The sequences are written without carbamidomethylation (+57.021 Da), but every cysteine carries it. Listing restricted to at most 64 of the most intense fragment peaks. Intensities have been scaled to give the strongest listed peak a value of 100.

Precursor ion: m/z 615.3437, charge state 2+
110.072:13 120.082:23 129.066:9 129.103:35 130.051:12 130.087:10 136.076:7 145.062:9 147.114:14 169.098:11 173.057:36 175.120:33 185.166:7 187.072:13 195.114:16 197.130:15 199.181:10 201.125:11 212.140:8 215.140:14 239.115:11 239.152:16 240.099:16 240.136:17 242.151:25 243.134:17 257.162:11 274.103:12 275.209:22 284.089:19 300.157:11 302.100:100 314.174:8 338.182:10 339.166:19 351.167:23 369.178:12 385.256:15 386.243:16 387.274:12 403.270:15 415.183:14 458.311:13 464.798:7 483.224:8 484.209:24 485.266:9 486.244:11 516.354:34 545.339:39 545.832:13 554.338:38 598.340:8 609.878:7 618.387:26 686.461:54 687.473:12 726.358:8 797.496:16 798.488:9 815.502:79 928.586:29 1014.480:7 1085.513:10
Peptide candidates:
1. DGEIEAVLQKK: very high
Molecular formula: C53H92N14O19 | Monoisotopic mass: 1228.6663 Da | Error: +5.3 ppm | Protein: Nuclear valosin-containing protein-like (NVL, O15381) | Protein positions: 239-249 | Order not fixed by the main ion series: D1-G2, A6-V7
Peaks accounted for:
* 129.103 = y1-H2O
* 130.087 = y1-NH3
* 145.062 = a2
* 147.114 = y1
* 173.057 = b2
* 187.072 = int. GE
* 215.140 = int. EI-CO
* 242.151 = int. LQ
* 243.134 = int. EI
* 257.162 = int. QK
* 274.103 = a3
* 275.209 = y2
* 284.089 = b3-H2O
* 300.157 = int. GEI
* 302.100 = b3
* 314.174 = int. IEA
* 385.256 = y3-H2O
* 386.243 = y3-NH3
* 403.270 = y3
* 415.183 = b4
* 464.798 = y8++
* 516.354 = y4
* 686.461 = y6
* 797.496 = y7-H2O
* 815.502 = y7
* 928.586 = y8

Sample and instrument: The biological source of the sample is Homo sapiens. Dissociation method: HCD.